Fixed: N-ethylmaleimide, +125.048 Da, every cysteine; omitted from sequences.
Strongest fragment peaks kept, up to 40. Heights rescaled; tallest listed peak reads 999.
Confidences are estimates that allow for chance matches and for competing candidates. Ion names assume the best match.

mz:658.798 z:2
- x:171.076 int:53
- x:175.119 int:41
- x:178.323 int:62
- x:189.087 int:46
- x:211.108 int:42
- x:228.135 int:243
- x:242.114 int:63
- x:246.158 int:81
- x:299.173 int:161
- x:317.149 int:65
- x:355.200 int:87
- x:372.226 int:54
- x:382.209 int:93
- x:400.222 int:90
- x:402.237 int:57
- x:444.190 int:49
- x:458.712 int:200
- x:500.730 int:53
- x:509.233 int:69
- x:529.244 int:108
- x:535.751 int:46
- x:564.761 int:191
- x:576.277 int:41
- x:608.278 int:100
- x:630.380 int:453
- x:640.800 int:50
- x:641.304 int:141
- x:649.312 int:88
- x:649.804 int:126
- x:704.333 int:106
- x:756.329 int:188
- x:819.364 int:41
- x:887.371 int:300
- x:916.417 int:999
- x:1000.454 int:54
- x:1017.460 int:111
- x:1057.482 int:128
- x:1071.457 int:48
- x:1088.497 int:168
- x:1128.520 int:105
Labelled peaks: y1 = 175.119 | y2 = 246.158 | y5 = 641.304 | y6 = 756.329 | y7 = 887.371 | y7 2+ = 444.190 | y8 = 1000.454 | y8 2+ = 500.730 | y9 = 1057.482 | y9 2+ = 529.244 | y10 = 1128.520 | y10 2+ = 564.761 | y11 2+ = 608.278 | b2 = 189.087 | b4 = 317.149 | b10 = 1071.457 | b2-H2O = 171.076 | b3-H2O = 242.114 | p-H2O 2+ = 649.804
First choice: TSAGIMDHEEAR - secure
Formula: C52H85N17O21S
Calculated monoisotopic mass: 1315.5827 Da
Backbone bonds with an ion: 9 of 11
Neutral mass: 1315.581 Da
Cleavage: one end was not made by the enzyme
Stretches of unproven order: H8-E10

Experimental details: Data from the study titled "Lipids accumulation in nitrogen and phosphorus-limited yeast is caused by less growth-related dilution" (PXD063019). The study's record names Yarrowia lipolytica and Rhodotorula toruloides. Conditions of this sample: strain: IFO0880; material: cells; method: label-free data-dependent acquisition, Orbitrap Fusion Lumos. The digestion used trypsin. Fragmentation mode: HCD.